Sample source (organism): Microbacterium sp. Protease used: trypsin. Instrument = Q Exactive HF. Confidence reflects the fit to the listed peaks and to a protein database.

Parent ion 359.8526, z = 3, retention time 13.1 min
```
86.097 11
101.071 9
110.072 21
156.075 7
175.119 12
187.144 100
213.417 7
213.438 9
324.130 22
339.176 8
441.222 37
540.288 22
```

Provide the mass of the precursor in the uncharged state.
1076.536 Da, from (m/z − 1.00728) × 3.

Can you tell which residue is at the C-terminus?
R = arginine.

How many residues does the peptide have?
9 residues in total.

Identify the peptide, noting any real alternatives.
TIADHVHER [0.99]

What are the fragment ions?
immonium L/I at 86.097 | immonium H at 110.072 | y1 at 175.119 | a2 at 187.144 | int. ADH at 324.130 | y5++ at 339.176 | y3 at 441.222 | y4 at 540.288

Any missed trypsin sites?
It has none.

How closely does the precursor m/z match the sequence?
Theory gives m/z 359.8527; the error is then -0.3 ppm.